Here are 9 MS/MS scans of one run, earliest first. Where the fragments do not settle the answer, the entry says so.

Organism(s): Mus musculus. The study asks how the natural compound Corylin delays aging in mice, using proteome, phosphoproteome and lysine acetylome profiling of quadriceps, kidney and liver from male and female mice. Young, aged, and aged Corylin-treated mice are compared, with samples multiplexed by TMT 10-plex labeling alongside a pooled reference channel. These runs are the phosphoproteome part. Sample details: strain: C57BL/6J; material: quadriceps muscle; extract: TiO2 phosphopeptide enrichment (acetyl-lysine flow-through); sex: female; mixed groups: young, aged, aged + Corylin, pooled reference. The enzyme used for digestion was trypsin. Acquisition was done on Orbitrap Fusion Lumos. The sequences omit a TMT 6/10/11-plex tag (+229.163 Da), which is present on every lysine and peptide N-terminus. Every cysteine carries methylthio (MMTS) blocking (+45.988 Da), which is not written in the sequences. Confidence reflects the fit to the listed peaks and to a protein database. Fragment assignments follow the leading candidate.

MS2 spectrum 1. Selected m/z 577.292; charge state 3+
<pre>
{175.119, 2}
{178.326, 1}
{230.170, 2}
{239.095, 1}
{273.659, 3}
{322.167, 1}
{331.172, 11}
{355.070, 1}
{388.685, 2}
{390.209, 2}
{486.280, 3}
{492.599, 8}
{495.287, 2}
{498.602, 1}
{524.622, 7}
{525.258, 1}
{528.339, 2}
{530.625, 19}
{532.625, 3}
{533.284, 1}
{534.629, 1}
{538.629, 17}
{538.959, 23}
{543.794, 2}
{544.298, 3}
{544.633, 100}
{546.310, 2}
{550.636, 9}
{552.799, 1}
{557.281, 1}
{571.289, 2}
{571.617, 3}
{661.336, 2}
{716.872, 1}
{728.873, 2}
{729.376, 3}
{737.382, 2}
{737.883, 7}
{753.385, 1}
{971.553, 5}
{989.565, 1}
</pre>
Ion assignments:
175.119,y1 +R
390.209,y4 +AGS
546.310,y5 +R
273.659,y5 2+
661.336,y6 +N[Deamidated]
331.172,y6 2+
388.685,y7 2+ +D
322.167,y6-H2O 2+
971.553,b5-H3PO4
486.280,b5-H3PO4 2+
543.794,b6-H3PO4 2+
544.633,prec-H3PO4 3+
571.289,prec-H2O 3+
571.617,prec-NH3 3+
230.170,intact tag
Best candidate: AS[Phospho]KEDN[Deamidated]RAGSR, tentative, 60%

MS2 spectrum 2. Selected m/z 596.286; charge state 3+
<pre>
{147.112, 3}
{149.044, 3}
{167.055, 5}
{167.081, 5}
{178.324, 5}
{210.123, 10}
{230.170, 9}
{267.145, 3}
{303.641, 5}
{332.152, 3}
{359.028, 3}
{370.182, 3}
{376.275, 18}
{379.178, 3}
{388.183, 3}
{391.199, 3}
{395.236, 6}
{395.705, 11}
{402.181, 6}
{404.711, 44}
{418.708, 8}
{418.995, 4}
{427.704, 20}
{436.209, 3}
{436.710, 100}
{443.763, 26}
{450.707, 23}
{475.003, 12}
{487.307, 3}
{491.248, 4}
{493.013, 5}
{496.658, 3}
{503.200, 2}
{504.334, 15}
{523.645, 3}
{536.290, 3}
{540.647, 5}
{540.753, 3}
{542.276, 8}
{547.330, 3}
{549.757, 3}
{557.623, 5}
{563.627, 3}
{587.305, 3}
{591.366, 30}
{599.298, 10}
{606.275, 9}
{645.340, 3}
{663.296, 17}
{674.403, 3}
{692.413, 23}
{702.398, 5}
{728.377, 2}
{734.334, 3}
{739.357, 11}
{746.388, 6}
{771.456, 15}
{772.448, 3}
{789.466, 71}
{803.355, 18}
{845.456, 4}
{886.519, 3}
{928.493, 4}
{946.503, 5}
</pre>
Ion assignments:
376.275,y1 +K
504.334,y2 +Q
591.366,y3 +S
692.413,y4 +T
789.466,y5 +P
395.236,y5 2+
886.519,y6 +P
443.763,y6 2+
491.248,b3 +GGM[Oxidation]
606.275,b4 +N[Deamidated]
663.296,b5 +G
734.334,b6 +A
487.307,y2-NH3
674.403,y4-H2O
771.456,y5-H2O
542.276,b4-CH4SO
599.298,b5-CH4SO
803.355,b7-H3PO4
563.627,prec-H3PO4 3+
230.170,intact tag
Best candidate: GGM[Oxidation]N[Deamidated]GAS[Phospho]PPTSQK, fairly confident, 90%
From protein: Myomesin-1 (Myom1, Q62234)

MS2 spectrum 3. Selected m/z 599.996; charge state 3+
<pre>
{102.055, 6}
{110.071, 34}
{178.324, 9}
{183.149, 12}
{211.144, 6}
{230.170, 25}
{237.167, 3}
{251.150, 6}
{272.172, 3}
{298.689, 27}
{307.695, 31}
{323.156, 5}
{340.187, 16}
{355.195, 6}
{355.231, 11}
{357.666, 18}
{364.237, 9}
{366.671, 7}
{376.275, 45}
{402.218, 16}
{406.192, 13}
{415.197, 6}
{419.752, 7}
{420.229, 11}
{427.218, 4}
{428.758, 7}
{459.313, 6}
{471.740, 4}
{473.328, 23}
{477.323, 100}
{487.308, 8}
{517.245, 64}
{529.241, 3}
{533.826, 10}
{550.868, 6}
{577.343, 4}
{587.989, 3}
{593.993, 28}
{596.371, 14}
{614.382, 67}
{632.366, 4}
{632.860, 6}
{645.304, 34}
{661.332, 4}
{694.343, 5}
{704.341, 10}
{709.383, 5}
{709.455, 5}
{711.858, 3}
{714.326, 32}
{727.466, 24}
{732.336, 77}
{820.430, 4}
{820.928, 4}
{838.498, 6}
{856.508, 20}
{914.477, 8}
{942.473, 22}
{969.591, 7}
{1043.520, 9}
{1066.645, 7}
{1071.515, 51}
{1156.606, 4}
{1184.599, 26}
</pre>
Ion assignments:
376.275,y1 +K
477.323,y2 +T
614.382,y3 +H
307.695,y3 2+
727.466,y4 +L
364.237,y4 2+
856.508,y5 +E
428.758,y5 2+
969.591,y6 +I
1066.645,y7 +P
533.826,y7 2+
577.343,y8 2+ +S
402.218,b2 +GD
517.245,b3 +N[Deamidated]
645.304,b4 +Q
732.336,b5 +S
942.473,b7 +PI
1071.515,b8 +E
1184.599,b9 +L
661.332,b10 2+ +H
711.858,b11 2+ +T
459.313,y2-H2O
596.371,y3-H2O
298.689,y3-H2O 2+
709.455,y4-H2O
355.231,y4-H2O 2+
838.498,y5-H2O
419.752,y5-H2O 2+
632.366,y9-H2O 2+
632.860,y9-NH3 2+
714.326,b5-H2O
704.341,a5
914.477,a7
1043.520,a8
1156.606,a9
593.993,prec-H2O 3+
183.149,int(PI-CO)
211.144,int(PI)
251.150,int(LH)
340.187,int(PIE)
427.218,int(SPIE)
102.055,Imm-E
110.071,Imm-H
230.170,intact tag
Best candidate: GDN[Deamidated]QSPIELHTK, confident, 99%
From protein: Carbonic anhydrase 3 (Ca3, P16015)

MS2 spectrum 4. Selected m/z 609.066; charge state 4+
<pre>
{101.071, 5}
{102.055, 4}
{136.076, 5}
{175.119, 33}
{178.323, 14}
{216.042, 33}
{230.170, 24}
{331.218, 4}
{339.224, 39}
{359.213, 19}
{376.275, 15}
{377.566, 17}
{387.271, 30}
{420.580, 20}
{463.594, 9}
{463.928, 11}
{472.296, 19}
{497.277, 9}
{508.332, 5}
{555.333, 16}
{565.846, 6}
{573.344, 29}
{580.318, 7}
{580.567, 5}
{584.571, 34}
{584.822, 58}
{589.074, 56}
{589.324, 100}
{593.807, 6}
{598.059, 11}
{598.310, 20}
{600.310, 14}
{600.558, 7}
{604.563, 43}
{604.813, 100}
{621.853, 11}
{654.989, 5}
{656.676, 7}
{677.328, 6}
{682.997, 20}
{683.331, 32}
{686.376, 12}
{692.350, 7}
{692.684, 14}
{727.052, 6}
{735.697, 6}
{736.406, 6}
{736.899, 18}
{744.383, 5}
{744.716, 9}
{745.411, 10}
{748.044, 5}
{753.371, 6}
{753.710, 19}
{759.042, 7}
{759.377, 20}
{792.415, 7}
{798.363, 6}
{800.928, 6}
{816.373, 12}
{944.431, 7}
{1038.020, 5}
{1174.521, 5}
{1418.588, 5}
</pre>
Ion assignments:
175.119,y1 +R
387.271,y3 +VL
508.332,y6 2+ +RKN[Deamidated]
339.224,y6 3+
565.846,y7 2+ +D
377.566,y7 3+
420.580,y8 3+ +E
463.594,y9 3+ +E
745.411,y10 2+ +T
497.277,y10 3+
1038.020,y14 2+
692.350,y14 3+
359.213,b1 +E
472.296,b2 +L
573.344,b3 +T
816.373,b4 +Y[Phospho]
944.431,b5 +Q
1174.521,b7 +TE
1418.588,b9 +ED
682.997,b12 3+ +RKN[Deamidated]
753.710,b14 3+ +VL
621.853,y8-NH3 2+
686.376,y9-NH3 2+
736.406,y10-H2O 2+
736.899,y10-NH3 2+
800.928,y11-NH3 2+
555.333,b3-H2O
798.363,b4-H2O
331.218,a1
584.571,prec-H3PO4 4+
604.563,prec-H2O 4+
604.813,prec-NH3 4+
101.071,Imm-Q
102.055,Imm-E
136.076,Imm-Y
216.042,Imm-Y(ph)
230.170,intact tag
463.928,y9 3+ M+1
584.822,prec-H3PO4 4+ M+1
683.331,b12 3+ M+1
692.684,y14 3+ M+1
Best candidate: ELTY[Phospho]QTEEDRKN[Deamidated]VLR, fairly confident, 90%

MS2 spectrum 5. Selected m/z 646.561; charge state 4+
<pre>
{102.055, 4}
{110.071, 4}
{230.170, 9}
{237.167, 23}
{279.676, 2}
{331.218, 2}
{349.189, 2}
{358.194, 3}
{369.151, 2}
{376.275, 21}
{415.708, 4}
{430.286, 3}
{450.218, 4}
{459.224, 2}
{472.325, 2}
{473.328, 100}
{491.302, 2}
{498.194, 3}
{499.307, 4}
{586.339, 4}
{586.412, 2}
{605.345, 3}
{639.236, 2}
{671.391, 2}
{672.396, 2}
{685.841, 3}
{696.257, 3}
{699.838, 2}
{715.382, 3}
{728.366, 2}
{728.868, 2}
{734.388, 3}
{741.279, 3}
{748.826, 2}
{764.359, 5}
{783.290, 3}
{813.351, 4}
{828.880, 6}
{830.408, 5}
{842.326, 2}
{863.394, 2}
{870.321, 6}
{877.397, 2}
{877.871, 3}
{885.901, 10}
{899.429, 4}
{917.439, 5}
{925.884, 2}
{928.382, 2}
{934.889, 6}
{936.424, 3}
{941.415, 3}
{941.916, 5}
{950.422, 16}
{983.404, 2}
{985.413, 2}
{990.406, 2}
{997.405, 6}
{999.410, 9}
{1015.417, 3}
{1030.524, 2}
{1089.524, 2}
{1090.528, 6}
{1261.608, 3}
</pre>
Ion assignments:
376.275,y1 +K
473.328,y2 +P
237.167,y2 2+
586.412,y3 +L
728.366,y11 2+
331.218,b1 +T
430.286,b2 +V
813.351,b5 +S[Phospho]SE
928.382,b6 +D
1015.417,b7 +S
748.826,b12 2+
877.871,b14 2+ +Q[Deamidated]E
934.889,b15 2+ +N
999.410,b16 2+ +E
499.307,b3-H3PO4
586.339,b4-H3PO4
715.382,b5-H3PO4
830.408,b6-H3PO4
917.439,b7-H3PO4
997.405,b7-H2O
1030.524,b8-H3PO4
1261.608,b11-H3PO4
699.838,b12-H3PO4 2+
764.359,b13-H3PO4 2+
828.880,b14-H3PO4 2+
885.901,b15-H3PO4 2+
925.884,b15-H2O 2+
950.422,b16-H3PO4 2+
990.406,b16-H2O 2+
369.151,int(SSGH)
102.055,Imm-E
110.071,Imm-H
230.170,intact tag
728.868,y11 2+ M+1
Best candidate: TVS[Phospho]SEDSLSSGHQ[Deamidated]ENELPK, fairly confident, 90%
From protein: Cardiac-enriched FHL2-interacting protein (CEFIP, D3Z1D3)

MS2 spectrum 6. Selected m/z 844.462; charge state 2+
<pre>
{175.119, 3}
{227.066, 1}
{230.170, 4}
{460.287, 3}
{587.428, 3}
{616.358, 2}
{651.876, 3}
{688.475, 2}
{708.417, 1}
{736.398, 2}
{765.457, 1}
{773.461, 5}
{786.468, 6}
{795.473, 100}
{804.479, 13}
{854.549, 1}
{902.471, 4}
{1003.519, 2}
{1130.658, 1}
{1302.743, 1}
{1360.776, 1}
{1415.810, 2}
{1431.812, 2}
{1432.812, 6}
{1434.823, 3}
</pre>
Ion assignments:
175.119,y1 +R
460.287,y4 +TAL
736.398,y6 +FE
587.428,b1 +K
688.475,b2 +T
902.471,y8-H3PO4
1003.519,y9-H3PO4
854.549,b4-H3PO4
1130.658,b6-H3PO4
616.358,b7-H3PO4 2+
1302.743,b8-H3PO4
651.876,b8-H3PO4 2+
708.417,b9-H3PO4 2+
795.473,prec-H3PO4 2+
230.170,intact tag
Best candidate: KTPS[Phospho]FETALR, confident, 98%
From protein: Obscurin (Obscn, A2AAJ9) | Cleavage: one end was not made by the enzyme

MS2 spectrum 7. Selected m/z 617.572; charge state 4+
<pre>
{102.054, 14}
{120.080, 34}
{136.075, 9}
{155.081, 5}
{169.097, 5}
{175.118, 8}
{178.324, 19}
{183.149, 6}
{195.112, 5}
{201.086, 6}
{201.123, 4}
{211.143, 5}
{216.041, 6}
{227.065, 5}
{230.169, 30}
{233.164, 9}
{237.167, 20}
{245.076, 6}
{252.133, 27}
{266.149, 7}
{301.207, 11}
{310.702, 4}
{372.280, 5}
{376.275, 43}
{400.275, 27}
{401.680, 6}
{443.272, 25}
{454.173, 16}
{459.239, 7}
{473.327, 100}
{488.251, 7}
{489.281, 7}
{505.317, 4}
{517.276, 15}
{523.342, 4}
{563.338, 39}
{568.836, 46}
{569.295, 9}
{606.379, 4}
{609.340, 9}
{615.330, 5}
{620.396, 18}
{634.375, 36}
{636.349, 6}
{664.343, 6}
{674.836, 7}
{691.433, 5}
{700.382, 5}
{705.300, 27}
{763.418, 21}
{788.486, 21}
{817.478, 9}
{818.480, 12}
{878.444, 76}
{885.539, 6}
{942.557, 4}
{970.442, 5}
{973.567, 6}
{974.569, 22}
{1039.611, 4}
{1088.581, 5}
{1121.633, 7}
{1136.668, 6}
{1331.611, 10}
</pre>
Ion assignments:
376.275,y1 +K
473.327,y2 +P
237.167,y2 2+
620.396,y3 +F
310.702,y3 2+
691.433,y4 +A
788.486,y5 +P
885.539,y6 +P
443.272,y6 2+
942.557,y7 +G
1039.611,y8 +P
1136.668,y9 +P
568.836,y9 2+
301.207,b1 +A
400.275,b2 +V
563.338,b3 +Y
634.375,b4 +A
763.418,b5 +Q[Deamidated]
878.444,b6 +D
1088.581,b8 +PL
1331.611,b9 +Y[Phospho]
372.280,a2
606.379,a4
155.081,int(PG)
169.097,int(PA)
183.149,int(PL-CO)
195.112,int(PP)
201.086,int(AQ[Deamidated])
211.143,int(PL)
245.076,int(Q[Deamidated]D)
252.133,int(PPG)
266.149,int(PPA)
454.173,int(PLY[Phospho])
517.276,int(PPGPPA)
705.300,int(PLY[Phospho]PPG)
120.080,Imm-F
136.075,Imm-Y
216.041,Imm-Y(ph)
230.169,intact tag
Best candidate: AVYAQ[Deamidated]DPLY[Phospho]PPGPPAFPK, fairly confident, 90%
From protein: Titin (Ttn, A2ASS6)

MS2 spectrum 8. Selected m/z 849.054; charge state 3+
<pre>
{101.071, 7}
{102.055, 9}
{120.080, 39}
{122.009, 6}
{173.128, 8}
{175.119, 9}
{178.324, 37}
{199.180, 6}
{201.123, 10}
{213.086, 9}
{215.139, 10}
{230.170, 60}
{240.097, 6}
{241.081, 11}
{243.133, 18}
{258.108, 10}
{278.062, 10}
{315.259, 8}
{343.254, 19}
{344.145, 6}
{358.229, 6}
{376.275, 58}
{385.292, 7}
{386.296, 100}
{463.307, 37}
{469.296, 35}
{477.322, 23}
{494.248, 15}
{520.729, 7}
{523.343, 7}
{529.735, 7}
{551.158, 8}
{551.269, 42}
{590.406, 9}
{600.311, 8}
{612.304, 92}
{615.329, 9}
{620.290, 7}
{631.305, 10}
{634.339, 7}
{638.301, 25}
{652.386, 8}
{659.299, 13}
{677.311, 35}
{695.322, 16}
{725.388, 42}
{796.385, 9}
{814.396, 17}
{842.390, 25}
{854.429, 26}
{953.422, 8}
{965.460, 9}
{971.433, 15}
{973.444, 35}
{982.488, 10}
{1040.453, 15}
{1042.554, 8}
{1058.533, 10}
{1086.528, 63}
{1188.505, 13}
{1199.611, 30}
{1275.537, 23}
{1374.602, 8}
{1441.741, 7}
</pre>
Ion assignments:
376.275,y1 +K
463.307,y2 +S
612.304,y3 +C
725.388,y4 +I
854.429,y5 +E
982.488,y6 +Q
1188.505,y8 +GC
1275.537,y9 +S
1374.602,y10 +V
343.254,b1 +L
965.460,y6-NH3
315.259,a1
842.390,prec-H2O 3+
101.071,Imm-Q
102.055,Imm-E
120.080,Imm-F
230.170,intact tag
Best candidate: LCGSGFQ[Deamidated]SIVSGCQEICSK selected as M+2, tentative, 50%; LCGSGFQSIVSGCQEICSK selected as M+3, tentative, 40%
Deamidation and a 13C precursor both add about 1 Da.
From protein: 3-ketoacyl-CoA thiolase, mitochondrial (Acaa2, Q8BWT1)

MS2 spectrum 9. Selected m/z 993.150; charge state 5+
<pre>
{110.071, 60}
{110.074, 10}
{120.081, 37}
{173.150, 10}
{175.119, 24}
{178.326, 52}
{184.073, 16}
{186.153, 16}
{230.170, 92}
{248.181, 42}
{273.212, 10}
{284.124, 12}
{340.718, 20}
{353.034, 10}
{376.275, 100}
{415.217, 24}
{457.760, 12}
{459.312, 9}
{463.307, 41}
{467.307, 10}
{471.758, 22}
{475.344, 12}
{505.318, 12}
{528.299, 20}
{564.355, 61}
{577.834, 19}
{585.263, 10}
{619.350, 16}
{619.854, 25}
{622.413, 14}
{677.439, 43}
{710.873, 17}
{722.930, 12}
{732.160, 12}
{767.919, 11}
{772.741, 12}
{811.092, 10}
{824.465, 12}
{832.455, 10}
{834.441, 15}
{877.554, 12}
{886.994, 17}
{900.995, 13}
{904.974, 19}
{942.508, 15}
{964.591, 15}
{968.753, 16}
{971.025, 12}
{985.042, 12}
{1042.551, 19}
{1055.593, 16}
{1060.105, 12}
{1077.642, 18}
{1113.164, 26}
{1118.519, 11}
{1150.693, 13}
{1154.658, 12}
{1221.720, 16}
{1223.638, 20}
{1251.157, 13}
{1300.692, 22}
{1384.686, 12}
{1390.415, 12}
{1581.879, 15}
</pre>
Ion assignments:
376.275,y1 +K
463.307,y2 +S
564.355,y3 +T
677.439,y4 +L
877.554,y6 +TV
964.591,y7 +S
1150.693,y9 +SV
1221.720,y10 +A
1077.642,y16 2+
1113.164,y17 2+ +A
340.718,b4 2+
415.217,b5 2+ +C
942.508,b6 +L
471.758,b6 2+
1055.593,b7 +L
528.299,b7 2+
1154.658,b8 +V
577.834,b8 2+
832.455,b13 2+
900.995,b14 2+ +H
985.042,b16 2+ +PA
1042.551,b17 2+ +D
619.350,b9-H2O 2+
284.124,int(PAD)
110.071,Imm-H
120.081,Imm-F
230.170,intact tag
619.854,b9-H2O 2+ M+1
Best candidate: LLSHCLLVTLASHHPADFTPAVHASLDKFLASVSTVLTSK selected as M+1, tentative, 45%; LLSHCLLVTLASHHPADFTPAVHASLDKFIASVSTVLTSK selected as M+1, tentative, 45%
The I/L forms fit the peaks equally well.